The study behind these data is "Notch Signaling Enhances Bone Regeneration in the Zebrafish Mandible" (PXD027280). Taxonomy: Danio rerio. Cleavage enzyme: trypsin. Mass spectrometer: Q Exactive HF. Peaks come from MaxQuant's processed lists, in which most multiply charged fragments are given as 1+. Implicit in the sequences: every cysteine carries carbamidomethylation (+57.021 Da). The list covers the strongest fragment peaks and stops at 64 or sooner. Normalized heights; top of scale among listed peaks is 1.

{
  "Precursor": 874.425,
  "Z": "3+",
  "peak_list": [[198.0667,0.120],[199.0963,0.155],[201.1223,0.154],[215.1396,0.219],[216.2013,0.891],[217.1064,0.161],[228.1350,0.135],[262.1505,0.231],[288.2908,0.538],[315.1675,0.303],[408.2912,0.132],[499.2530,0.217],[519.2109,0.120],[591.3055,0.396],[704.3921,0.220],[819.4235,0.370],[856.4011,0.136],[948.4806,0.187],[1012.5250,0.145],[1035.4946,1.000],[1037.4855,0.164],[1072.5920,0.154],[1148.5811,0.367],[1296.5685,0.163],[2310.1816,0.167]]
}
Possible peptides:
* DAIQAIVDELEEM(+15.99)ISEDITLDSR, probable, 90%
Modifications: oxidation on M13
Bond coverage: 8 of 22
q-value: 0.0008
From protein: Vigilin (hdlbpa, A0A8M2BDG6)
Protein positions: 1112-1134
Taxon: Danio rerio
Measured neutral mass: 2620.253 Da
Residues whose order the peaks leave open: D1-A5, I6-M13, T19-D21, S22-R23
Fragment assignments: 201.12 is int. IS; 215.14 is int. IT; 262.15 is y2; 499.25 is b5; 519.21 is int. LEEM(+15.99); 591.31 is y5; 704.39 is y6; 819.42 is y7; 948.48 is y8; 1035.49 is y9; 1148.58 is y10